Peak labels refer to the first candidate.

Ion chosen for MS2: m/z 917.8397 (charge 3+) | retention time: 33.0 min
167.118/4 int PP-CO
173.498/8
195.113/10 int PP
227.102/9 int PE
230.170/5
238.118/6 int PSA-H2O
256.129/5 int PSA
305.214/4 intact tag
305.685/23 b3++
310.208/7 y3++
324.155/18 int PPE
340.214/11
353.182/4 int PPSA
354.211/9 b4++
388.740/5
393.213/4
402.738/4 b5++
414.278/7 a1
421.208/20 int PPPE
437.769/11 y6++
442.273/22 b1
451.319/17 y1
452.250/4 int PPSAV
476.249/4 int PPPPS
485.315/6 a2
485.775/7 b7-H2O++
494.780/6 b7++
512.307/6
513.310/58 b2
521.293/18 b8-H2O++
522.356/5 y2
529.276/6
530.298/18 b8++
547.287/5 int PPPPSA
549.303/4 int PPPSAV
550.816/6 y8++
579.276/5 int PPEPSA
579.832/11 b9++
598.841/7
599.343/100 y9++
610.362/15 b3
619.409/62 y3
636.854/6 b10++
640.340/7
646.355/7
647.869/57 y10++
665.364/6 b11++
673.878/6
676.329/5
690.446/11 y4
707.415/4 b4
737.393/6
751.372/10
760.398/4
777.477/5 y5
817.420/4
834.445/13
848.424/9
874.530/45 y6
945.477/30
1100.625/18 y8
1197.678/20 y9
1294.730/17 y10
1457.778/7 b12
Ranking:
* [TMTpro]-HAPPPPSAVNGQPPPEPSAPAK[TMTpro] (prob. 99%)
Mods: a TMTpro tag on the N-terminus and a TMTpro tag on K22 | Elemental formula: C112[13C]14H197N29[15N]4O35 | Mass error: -1.0 ppm | Bond coverage: 19 of 21 | Protein: La ribonucleoprotein 1, translational regulator (Larp1, A0A8I6GJC3) | Position in protein: 236-257 | Species: Rattus norvegicus | Neutral mass: 2750.497 Da

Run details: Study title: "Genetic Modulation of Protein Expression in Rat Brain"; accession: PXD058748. The sample was taken from Rattus norvegicus. The sample: material: whole brain. Digest: trypsin. Acquisition: HCD on Orbitrap Fusion.